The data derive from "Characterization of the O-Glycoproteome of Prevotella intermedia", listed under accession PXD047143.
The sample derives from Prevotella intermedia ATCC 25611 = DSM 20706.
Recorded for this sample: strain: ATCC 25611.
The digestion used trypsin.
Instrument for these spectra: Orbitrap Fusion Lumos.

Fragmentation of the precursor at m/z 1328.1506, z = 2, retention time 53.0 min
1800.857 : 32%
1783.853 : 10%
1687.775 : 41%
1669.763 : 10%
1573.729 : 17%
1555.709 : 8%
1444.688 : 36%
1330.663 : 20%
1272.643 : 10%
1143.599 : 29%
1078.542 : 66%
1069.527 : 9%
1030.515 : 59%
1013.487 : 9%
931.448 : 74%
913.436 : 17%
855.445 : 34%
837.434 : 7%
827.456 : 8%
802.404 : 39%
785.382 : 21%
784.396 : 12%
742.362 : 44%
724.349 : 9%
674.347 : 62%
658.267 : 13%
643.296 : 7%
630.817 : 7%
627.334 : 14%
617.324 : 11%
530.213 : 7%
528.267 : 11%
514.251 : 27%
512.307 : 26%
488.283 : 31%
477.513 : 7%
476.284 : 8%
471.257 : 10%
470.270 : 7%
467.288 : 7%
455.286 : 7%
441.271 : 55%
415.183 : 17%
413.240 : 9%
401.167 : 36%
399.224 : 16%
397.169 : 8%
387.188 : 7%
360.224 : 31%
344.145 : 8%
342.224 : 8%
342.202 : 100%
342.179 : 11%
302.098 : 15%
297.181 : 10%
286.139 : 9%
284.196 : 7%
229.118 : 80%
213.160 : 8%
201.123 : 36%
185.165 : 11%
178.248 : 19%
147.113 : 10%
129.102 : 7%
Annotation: 147.113 = y1 +K | 360.224 = y4 +GGV | 488.283 = y5 +Q | 617.324 = y6 +E | 674.347 = y7 +G | 802.404 = y8 +Q | 931.448 = y9 +E | 1030.515 = y10 +V | 1143.599 = y11 +I | 1272.643 = y12 +E | 1444.688 = y14 +N[+0.9840]G | 1573.729 = y15 +E | 1687.775 = y16 +N | 1800.857 = y17 +I | 229.118 = b2 +DI | 342.202 = b3 +I | 441.271 = b4 +V | 512.307 = b5 +A | 627.334 = b6 +D | 742.362 = b7 +D | 855.445 = b8 +I | 129.102 = y1-H2O | 471.257 = y5-NH3 | 784.396 = y8-H2O | 785.382 = y8-NH3 | 913.436 = y9-H2O | 1013.487 = y10-NH3 | 1555.709 = y15-H2O | 1669.763 = y16-H2O | 724.349 = b7-H2O | 837.434 = b8-H2O | 201.123 = a2 | 185.165 = internal IV-CO | 213.160 = internal IV | 284.196 = internal IVA | 286.139 = internal VAD | 302.098 = internal ADD | 342.179 = internal QGGV | 344.145 = internal DDI | 399.224 = internal IVAD | 401.167 = internal VADD | 415.183 = internal ADDI
First choice: DIIVADDIINEN[+0.9840]GEIVEQGEQGGVK (moderate, 65%) or another sequence or form (very low, 35%)
Observed mass: 2654.287 Da